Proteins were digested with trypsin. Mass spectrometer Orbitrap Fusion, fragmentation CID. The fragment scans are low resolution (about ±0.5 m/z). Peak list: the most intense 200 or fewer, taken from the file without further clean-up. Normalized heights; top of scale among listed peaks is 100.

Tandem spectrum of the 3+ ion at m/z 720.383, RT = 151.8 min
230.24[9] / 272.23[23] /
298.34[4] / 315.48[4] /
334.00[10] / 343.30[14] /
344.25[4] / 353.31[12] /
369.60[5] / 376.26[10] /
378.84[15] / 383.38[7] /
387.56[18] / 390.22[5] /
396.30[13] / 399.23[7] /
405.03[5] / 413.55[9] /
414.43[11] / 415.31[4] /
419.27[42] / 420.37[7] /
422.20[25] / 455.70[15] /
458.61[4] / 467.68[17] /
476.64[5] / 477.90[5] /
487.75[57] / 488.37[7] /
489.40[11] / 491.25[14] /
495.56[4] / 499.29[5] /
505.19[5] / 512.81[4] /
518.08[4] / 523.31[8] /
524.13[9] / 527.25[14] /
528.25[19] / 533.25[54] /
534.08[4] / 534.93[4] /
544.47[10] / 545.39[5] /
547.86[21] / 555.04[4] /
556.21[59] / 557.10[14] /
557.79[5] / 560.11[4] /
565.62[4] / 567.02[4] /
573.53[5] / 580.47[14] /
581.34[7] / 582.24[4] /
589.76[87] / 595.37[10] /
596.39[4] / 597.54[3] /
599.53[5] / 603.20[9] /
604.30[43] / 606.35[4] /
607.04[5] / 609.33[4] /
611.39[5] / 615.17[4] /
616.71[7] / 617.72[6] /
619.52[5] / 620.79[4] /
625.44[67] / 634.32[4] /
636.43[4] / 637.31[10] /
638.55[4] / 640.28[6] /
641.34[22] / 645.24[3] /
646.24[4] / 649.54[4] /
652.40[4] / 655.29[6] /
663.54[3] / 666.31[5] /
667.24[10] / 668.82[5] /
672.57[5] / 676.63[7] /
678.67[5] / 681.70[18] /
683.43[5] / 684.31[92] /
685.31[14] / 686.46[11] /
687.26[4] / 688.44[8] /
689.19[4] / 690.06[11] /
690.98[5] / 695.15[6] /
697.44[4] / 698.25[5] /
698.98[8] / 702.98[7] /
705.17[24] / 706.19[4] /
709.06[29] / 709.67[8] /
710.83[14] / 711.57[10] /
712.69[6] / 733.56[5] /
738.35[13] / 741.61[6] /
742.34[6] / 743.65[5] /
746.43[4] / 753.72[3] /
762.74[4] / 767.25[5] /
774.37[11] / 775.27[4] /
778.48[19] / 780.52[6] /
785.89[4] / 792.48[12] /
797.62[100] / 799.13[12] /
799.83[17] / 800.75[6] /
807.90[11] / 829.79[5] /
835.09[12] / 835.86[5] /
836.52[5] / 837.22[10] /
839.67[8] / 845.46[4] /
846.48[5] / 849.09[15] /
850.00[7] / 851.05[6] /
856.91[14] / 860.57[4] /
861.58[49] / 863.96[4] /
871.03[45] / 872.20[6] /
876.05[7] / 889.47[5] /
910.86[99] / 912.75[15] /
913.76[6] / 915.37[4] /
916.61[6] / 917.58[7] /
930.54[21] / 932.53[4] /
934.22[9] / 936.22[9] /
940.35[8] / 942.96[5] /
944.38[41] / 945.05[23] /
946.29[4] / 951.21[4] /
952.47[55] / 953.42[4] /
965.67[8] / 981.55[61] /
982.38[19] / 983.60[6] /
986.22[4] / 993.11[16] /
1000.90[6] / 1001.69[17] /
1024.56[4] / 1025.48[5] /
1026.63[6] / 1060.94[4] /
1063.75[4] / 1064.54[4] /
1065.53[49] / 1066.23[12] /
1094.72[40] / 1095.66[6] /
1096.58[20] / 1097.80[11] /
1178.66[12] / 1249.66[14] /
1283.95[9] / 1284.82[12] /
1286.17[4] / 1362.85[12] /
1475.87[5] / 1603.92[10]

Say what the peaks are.
272.23 is y(2); 390.22 is b(1); 419.27 is y(3); 420.37 is y(3) iso1; 489.40 is b(2); 491.25 is y(8)^2; 533.25 is b(7)^2; 547.86 is y(9)^2; 556.21 is y(4); 557.10 is y(4) iso1; 589.76 is b(8)^2; 604.30 is b(3); 625.44 is b(9)^2; 684.31 is y(5); 685.31 is y(5) iso1; 738.35 is b(11)^2; 774.37 is b(5)-H2O; 775.27 is b(5)-H2O iso1; 778.48 is y(13)^2; 792.48 is b(5); 797.62 is y(6); 871.03 is b(13)^2; 944.38 is b(14)^2; 952.47 is b(6); 953.42 is b(6) iso1; 981.55 is y(8); 982.38 is y(8) iso1; 993.11 is b(15)^2; 1065.53 is b(7); 1094.72 is y(9); 1095.66 is y(9) iso1; 1178.66 is b(8); 1249.66 is b(9); 1362.85 is b(10); 1475.87 is b(11); 1603.92 is b(12)

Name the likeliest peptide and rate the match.
1. [TMT6plex]-C[Carbamidomethyl]VDTSC[Carbamidomethyl]ILALLQHFPR [99%]

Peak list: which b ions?
b1, b2, b3, b5, b6, b7, b8, b9, b10, b11, b12, b13, b14 and b15.

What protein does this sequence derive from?
Phosphatidylinositol-glycan biosynthesis class X protein (PAPYR_8301, A0ABQ8UB01), residues 104 to 119.

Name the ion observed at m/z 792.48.
Ion b(5) is the peak at m/z 792.48: the first 5 residues (CVDTS), charge 1+.